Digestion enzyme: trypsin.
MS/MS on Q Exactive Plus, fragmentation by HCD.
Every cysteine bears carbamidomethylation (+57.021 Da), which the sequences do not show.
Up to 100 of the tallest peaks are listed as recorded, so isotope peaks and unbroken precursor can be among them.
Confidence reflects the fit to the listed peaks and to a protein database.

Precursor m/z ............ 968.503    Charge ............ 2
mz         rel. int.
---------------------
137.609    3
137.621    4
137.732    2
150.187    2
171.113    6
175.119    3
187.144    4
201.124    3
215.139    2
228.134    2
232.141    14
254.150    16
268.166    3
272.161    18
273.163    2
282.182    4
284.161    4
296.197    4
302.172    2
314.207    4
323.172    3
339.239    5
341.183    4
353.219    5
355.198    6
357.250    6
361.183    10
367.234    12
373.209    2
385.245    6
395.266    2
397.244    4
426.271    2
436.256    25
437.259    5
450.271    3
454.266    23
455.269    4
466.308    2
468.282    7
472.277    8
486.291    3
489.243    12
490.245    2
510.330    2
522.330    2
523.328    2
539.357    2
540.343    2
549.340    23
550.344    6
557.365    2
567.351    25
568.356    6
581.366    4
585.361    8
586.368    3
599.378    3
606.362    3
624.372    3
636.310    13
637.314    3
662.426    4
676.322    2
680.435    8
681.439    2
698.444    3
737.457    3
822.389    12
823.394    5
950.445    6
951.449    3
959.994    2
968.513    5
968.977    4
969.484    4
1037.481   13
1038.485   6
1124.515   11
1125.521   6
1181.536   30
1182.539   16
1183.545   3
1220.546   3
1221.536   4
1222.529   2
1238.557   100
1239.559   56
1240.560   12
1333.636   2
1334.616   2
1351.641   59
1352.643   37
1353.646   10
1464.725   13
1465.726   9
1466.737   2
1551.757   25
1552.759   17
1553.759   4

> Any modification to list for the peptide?
None.

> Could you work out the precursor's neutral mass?
Subtract 1.00728 from the m/z and multiply the result by 2: 1934.991 Da.

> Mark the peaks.
y11 at 1238.557, y12 at 1351.641, y11 M+1 at 1239.559, y12 M+1 at 1352.643, y10 at 1181.536, b6-H2O at 567.351, y14 at 1551.757, b5-H2O at 454.266, b3 at 272.161, y14 M+1 at 1552.759, y10 M+1 at 1182.539, b3-H2O at 254.150, y2 at 232.141, y5 at 636.310, y13 at 1464.725, y8 at 1037.481, y11 M+2 at 1240.560, b4-H2O at 367.234, y4 at 489.243, y6 at 822.389, y9 at 1124.515, y3 at 361.183, y12 M+2 at 1353.646, y13 M+1 at 1465.726, b6 at 585.361, b5 at 472.277, b7-H2O at 680.435, y8 M+1 at 1038.485, b4 at 385.245, a4 at 357.250, y7 at 950.445, b6-H2O M+1 at 568.356, b2 at 171.113, y9 M+1 at 1125.521, y6 M+1 at 823.394, y14 M+2 at 1553.759, internal-TI-CO at 187.144, internal-ISI at 314.207, b5-H2O M+1 at 455.269, y11-NH3 at 1221.536, internal-TIS-H2O at 284.161, internal-ISI-H2O at 296.197, y11-H2O at 1220.546, y5 M+1 at 637.314, y7 M+1 at 951.449, internal-IS at 201.124, b7 at 698.444, y10 M+2 at 1183.545, b8-H2O at 737.457, y1 at 175.119, b6 M+1 at 586.368, a6 at 557.365, internal-TIS at 302.172, y13 M+2 at 1466.737, internal-TI at 215.139, y4 M+1 at 490.245, y12++ at 676.322, y12-NH3 at 1334.616, p-NH3++ at 959.994, b7-H2O M+1 at 681.439, internal-ATIS at 373.209, y12-H2O at 1333.636, internal-LGG at 228.134, y11-NH3 M+1 at 1222.529, b3 M+1 at 273.163

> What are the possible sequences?
VATISILGGSSQWFQEGR 99%

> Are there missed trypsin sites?
None were missed.

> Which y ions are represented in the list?
y1, y2, y3, y4, y5, y6, y7, y8, y9, y10, y11, y12, y13 and y14.

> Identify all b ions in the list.
b2, b3, b4, b5, b6 and b7.